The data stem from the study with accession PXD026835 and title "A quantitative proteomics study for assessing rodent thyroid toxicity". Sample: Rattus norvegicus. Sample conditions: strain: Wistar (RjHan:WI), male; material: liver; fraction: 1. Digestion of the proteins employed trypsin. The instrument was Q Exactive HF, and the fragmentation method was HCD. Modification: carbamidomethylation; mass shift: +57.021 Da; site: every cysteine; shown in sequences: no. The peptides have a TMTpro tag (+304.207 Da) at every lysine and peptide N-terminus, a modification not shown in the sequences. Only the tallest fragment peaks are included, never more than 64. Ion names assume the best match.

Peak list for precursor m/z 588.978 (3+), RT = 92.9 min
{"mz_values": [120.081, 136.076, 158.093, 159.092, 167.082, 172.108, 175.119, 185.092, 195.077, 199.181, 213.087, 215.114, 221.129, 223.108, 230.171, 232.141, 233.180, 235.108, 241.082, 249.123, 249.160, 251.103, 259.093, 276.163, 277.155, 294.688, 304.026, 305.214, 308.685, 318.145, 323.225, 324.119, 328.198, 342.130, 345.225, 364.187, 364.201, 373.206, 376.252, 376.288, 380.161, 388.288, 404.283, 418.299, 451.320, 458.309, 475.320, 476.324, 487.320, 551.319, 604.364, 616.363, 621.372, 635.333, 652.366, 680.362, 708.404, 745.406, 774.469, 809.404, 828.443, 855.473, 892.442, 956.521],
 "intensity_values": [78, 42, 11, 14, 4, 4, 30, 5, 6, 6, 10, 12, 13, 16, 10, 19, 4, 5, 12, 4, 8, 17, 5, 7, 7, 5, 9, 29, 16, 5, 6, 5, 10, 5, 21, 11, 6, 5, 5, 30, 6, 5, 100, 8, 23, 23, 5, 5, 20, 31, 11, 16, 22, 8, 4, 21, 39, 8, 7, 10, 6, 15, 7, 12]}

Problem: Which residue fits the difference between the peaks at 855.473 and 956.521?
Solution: They sit 101.048 apart, and that matches threonine (T) (residue mass 101.048).

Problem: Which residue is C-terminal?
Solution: Arginine, symbol R.

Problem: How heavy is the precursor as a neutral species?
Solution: Evaluating 3 × (m/z − 1.00728) gives 1763.912 Da.

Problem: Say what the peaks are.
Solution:
175.119: y1 +R
232.141: y2 +G
345.225: y3 +L
458.309: y4 +L
621.372: y5 +Y
708.404: y6 +S
855.473: y7 +F
956.521: y8 +T
404.283: b1 +V
551.319: b2 +M(ox)
680.362: b3 +E
809.404: b4 +E
158.093: y1-NH3
215.114: y2-NH3
328.198: y3-NH3
487.320: b2-CH4SO
616.363: b3-CH4SO
745.406: b4-CH4SO
892.442: b5-H2O
376.288: a1
652.366: a3
221.129: internal-TF-CO
223.108: internal-SY-CO
235.108: internal-FS
241.082: internal-EE-H2O
249.123: internal-TF
249.160: internal-YL-CO
251.103: internal-SY
259.093: internal-EE
277.155: internal-YL
364.187: internal-SYL
120.081: Imm-F
136.076: Imm-Y
305.214: intact tag

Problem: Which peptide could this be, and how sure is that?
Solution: VM(ox)EETFSYLLGR
Posterior probability: 0.99